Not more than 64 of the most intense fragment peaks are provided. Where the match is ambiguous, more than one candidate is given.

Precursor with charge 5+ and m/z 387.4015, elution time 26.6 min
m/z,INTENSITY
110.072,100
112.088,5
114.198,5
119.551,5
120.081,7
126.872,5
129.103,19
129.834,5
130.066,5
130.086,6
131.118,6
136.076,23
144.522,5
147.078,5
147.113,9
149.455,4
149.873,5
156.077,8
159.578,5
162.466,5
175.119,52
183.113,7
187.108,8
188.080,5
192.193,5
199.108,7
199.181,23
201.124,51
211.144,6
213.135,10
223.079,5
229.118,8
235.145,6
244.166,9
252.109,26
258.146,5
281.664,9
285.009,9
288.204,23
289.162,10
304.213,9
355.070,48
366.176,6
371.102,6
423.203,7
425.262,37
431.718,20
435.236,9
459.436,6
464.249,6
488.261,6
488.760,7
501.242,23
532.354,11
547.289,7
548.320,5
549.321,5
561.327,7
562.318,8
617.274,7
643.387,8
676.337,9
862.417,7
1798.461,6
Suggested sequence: LIDLHNHDLGENHHLR
P(correct): 90%
Modified residues: none; Molecular formula: C83H129N29O25; Monoisotopic mass: 1931.9714 Da; Share of listed intensity explained: 38%; Bond coverage: 6 of 15; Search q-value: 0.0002; Protein: Polypyrimidine tract-binding protein 1 (PTBP1, P26599); Position in protein: 534-549; Organism: Homo sapiens; Residues whose order the peaks leave open: L1-D8, G10-N12
Annotated peaks: 110.07: imm H; 112.09: imm R-NH3; 175.12: y1; 199.18: a2; 213.14: y3 2+; 281.66: y4 2+; 288.20: y2; 366.18: internal-DLH; 423.20: y7-NH3 2+; 425.26: y3; 431.72: y7 2+; 488.26: y8 2+; 562.32: y4

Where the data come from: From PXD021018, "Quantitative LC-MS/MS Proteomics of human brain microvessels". In terms of species, the sample is from Homo sapiens. The sample: material: brain microvessels; extract: tryptic peptides (FASP). Peptides were generated by digestion with trypsin. Instrument: Q Exactive HF, HCD.